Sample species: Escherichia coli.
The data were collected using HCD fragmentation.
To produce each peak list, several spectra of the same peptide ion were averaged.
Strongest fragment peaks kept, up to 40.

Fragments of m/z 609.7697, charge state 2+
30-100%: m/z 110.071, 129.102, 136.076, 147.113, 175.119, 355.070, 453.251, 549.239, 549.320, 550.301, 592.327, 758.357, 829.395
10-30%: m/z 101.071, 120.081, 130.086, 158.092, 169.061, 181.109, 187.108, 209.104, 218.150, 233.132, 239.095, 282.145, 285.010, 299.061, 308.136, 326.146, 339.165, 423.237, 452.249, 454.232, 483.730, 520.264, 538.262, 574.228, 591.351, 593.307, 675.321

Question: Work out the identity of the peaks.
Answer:
175.119,y_1 +R
423.237,y_3 +TF
538.262,y_4 +D
675.321,y_5 +H
326.146,b_3 +TSH
158.092,y_1-NH3
758.357,y_6-CH4SO
829.395,y_7-CH4SO
308.136,b_3-H2O
110.071,immonium H
120.081,immonium F

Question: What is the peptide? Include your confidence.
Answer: TSHAM(ox)HDTFR (0.99)

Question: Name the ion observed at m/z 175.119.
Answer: That peak, m/z 175.119, is y_1: the last residue (R), charge 1+.

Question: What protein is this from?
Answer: Lipid-A-disaccharide synthase (lpxB, P10441), residues 350 to 359.